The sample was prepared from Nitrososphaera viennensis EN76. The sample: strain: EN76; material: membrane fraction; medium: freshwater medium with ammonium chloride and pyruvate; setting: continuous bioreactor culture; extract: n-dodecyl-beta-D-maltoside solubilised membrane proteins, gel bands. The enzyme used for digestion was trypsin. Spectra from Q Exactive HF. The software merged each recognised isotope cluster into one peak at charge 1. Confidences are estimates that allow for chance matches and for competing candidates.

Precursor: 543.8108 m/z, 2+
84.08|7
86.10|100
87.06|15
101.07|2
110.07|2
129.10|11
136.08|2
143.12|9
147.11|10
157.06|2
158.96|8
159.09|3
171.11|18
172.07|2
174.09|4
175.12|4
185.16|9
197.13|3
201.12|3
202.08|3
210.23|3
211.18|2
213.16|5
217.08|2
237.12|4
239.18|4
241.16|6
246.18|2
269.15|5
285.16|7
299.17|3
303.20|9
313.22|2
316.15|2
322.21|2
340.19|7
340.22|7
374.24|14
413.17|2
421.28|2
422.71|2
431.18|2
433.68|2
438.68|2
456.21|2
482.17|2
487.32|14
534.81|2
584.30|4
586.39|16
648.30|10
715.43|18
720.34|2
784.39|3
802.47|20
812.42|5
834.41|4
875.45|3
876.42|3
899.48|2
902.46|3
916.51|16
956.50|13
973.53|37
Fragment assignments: immonium L/I at 86.10, y10 at 973.53, y8 at 802.47, b2 at 171.11, y7 at 715.43, y6 at 586.39, y9 at 916.51, immonium N at 87.06, y4 at 374.24, y5 at 487.32, y10-NH3 at 956.50, y1-H2O at 129.10, y1 at 147.11, y3 at 303.20, a2 at 143.12, int(VI-CO) at 185.16, b3 at 285.16, immonium K-NH3 at 84.08, int(VI) at 213.16, int(NS-CO) at 174.09, int(NS) at 202.08, int(SEV) at 316.15, int(SE) at 217.08, y9-NH3 at 899.48, int(GN) at 172.07, parent-H2O(2+) at 534.81, y2 at 246.18
Interpretation: LGNSEVIAGVK
Certainty: 99%
Competing matches: nothing close
Calculated monoisotopic mass: 1085.6081 Da
Intensity explained: 74%
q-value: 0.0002
From protein: Exosome complex component Rrp42 (ecx2, A0A060HBQ2)
Organism: Nitrososphaera viennensis
Neutral mass: 1085.607 Da